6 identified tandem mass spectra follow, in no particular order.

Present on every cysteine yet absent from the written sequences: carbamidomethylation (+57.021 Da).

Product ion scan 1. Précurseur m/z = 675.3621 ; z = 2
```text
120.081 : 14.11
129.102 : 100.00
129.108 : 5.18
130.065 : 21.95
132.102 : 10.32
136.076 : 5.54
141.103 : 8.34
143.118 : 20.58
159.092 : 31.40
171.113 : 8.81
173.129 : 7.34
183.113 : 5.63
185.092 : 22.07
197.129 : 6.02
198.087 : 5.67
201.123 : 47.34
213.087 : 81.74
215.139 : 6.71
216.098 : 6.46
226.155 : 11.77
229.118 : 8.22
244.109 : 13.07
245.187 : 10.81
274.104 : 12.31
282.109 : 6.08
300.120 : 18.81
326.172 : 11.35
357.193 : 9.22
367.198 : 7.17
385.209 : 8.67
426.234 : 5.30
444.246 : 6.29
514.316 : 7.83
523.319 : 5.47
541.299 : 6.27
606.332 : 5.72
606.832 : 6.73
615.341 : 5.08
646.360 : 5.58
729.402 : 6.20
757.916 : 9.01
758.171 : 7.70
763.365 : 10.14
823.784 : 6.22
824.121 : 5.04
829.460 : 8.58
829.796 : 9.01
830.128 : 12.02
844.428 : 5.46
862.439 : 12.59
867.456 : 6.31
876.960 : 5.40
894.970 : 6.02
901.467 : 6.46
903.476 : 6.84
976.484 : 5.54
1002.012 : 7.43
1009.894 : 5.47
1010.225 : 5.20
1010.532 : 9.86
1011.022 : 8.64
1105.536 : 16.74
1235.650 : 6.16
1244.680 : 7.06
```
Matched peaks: 132.102 [y1], 159.092 [Imm-W], 245.187 [y2], 426.234 [b4-H2O], 444.246 [b4], 763.365 [b7], 844.428 [b8-H2O], 862.439 [b8], 1105.536 [b10]
Match: DTKVTSMVWGLL (probable, 90%)
Chemical formula: C61H100N14O18S
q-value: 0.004
Source protein: Eukaryotic translation initiation factor 3 subunit I (LOC113494477, A0A7E5VK21)
Precursor neutral mass: 1348.710 Da

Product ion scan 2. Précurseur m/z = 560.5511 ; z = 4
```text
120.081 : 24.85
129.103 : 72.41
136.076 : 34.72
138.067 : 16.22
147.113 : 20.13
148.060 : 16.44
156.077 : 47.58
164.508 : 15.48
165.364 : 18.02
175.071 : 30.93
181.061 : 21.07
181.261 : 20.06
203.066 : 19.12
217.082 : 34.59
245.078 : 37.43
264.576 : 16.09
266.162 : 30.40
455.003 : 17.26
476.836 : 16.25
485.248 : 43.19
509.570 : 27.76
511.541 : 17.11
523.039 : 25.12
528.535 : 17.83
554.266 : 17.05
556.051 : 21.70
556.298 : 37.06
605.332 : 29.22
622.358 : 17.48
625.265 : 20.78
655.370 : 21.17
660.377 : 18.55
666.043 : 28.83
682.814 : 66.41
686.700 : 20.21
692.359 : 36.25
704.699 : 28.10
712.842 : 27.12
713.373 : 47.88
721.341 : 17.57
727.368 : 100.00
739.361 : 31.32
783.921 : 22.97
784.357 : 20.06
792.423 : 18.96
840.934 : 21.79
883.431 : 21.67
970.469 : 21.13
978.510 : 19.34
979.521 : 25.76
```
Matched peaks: 120.081 [Imm-F], 129.103 [y1-H2O], 147.113 [y1], 217.082 [a2], 245.078 [b2], 266.162 [y2-H2O], 485.248 [b11³⁺], 556.051 [p-H2O⁴⁺], 556.298 [p-NH3⁴⁺], 727.368 [b11²⁺], 783.921 [b12²⁺], 840.934 [b13²⁺], 978.510 [b15²⁺]
Match: DEIFKRRHQNELNFKHK (probable, 90%)
Chemical formula: C99H155N33O27
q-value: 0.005
Source protein: 5'-3' exoribonuclease (LOC113504793, A0A7E5WQL7)
Precursor neutral mass: 2238.175 Da

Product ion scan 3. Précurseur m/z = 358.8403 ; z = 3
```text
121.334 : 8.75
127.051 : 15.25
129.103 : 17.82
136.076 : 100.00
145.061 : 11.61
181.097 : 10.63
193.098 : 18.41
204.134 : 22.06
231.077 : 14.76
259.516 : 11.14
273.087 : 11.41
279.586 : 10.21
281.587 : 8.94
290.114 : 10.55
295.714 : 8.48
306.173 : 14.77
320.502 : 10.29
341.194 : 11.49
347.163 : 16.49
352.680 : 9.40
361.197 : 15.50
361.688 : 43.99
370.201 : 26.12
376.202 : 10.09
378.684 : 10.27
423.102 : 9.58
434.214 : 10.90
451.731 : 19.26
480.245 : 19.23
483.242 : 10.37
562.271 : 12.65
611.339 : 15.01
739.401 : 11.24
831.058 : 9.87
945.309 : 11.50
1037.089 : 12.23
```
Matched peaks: 129.103 [y1-H2O], 136.076 [Imm-Y], 145.061 [a2], 204.134 [y2], 306.173 [y5²⁺], 320.502 [y8³⁺], 341.194 [y3], 361.688 [y6-NH3²⁺], 370.201 [y6²⁺], 451.731 [y7²⁺], 480.245 [y8²⁺], 562.271 [internal-YQNR], 611.339 [y5], 739.401 [y6]
Match: DGYQNRHGK (confident, 99%)
Chemical formula: C44H67N17O15
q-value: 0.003
Source protein: Caprin homolog (LOC113508429, A0A7E5X247)
Precursor neutral mass: 1073.499 Da

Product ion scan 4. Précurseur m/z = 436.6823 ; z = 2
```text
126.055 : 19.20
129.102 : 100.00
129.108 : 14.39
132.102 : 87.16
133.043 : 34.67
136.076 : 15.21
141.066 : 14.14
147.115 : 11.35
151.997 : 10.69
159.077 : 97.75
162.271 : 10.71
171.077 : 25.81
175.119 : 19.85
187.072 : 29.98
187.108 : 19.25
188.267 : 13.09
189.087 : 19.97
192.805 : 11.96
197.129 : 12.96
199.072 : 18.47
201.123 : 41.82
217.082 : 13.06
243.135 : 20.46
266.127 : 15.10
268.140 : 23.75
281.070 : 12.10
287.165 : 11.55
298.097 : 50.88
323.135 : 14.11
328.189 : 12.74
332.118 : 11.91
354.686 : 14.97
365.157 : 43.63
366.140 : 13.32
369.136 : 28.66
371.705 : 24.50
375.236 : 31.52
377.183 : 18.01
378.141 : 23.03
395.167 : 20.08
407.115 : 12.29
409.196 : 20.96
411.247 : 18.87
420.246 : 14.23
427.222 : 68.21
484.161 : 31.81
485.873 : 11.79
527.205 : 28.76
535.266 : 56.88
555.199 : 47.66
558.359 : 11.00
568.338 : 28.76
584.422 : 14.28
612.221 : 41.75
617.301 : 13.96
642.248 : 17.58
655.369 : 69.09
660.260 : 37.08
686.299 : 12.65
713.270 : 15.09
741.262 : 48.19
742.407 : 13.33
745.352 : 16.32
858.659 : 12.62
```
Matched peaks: 132.102 [y1], 133.043 [Imm-C(cam)], 159.077 [a2], 187.072 [b2], 243.135 [y2-H2O], 266.127 [internal-HAG], 369.136 [internal-ACH], 395.167 [internal-HAGE], 484.161 [b4], 527.205 [a5], 555.199 [b5], 612.221 [b6], 686.299 [y6], 713.270 [a7], 741.262 [b7]
Match: DACHAGEL (probable, 85%)
Chemical formula: C34H53N11O14S
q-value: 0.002
Source protein: T-complex protein 1 subunit alpha (LOC113496858, A0A7E5VV65)
Precursor neutral mass: 871.350 Da

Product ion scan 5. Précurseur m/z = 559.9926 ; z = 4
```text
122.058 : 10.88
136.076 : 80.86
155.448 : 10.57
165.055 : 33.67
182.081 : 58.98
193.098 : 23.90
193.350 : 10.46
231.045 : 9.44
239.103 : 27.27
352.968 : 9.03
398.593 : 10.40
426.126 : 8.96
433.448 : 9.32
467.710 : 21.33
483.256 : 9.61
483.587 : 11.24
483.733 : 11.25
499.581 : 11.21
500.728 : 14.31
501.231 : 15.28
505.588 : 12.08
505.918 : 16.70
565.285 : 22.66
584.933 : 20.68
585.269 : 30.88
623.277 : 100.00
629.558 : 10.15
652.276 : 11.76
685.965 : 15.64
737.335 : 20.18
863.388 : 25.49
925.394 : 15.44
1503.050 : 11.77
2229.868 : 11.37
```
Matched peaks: 136.076 [Imm-Y], 182.081 [y1], 239.103 [y2], 467.710 [y8²⁺], 500.728 [b8²⁺], 501.231 [b8²⁺ M+1], 584.933 [b15³⁺], 585.269 [b15³⁺ M+1], 623.277 [b16³⁺], 652.276 [b11²⁺], 685.965 [b18³⁺], 863.388 [b7]
Match: DERLYGEHMGDHRGVDMGY (probable, 90%)
Chemical formula: C93H137N29O32S2
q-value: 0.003
Source protein: Zinc finger CCCH domain-containing protein 13-like (LOC113493248, A0A7E5VF55)
Precursor neutral mass: 2235.941 Da

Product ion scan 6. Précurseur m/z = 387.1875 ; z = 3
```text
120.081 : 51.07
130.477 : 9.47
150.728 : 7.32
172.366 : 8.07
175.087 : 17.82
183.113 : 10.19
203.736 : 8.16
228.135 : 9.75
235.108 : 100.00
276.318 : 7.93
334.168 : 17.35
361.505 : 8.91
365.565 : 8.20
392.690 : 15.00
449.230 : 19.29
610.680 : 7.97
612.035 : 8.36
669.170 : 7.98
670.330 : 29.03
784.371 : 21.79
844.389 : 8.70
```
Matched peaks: 120.081 [Imm-F], 228.135 [internal-LN], 235.108 [a2], 392.690 [y7²⁺], 449.230 [y8²⁺], 670.330 [y6], 784.371 [y7], 844.389 [b7-H2O]
Match: DFLNSERAHA (probable, 90%)
Chemical formula: C49H74N16O17
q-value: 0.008
Source protein: Protein hu-li tai shao isoform X1 (LOC113496708, A0A7E5VTZ6)
Precursor neutral mass: 1158.541 Da

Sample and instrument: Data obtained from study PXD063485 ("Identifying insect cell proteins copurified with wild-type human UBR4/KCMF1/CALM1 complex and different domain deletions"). Species: Trichoplusia ni. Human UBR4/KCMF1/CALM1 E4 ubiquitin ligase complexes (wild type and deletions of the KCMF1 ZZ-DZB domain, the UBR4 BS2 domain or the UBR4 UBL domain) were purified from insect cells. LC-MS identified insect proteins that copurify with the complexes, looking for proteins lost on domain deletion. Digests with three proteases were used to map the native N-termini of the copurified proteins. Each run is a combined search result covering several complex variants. Conditions of this sample: strain: High Five cells; material: purified recombinant human UBR4/KCMF1/CALM1 complex with copurified insect proteins; extract: HisTrap affinity and size-exclusion purification. Protease: Asp-N. Instrument: Orbitrap Exploris 480, HCD.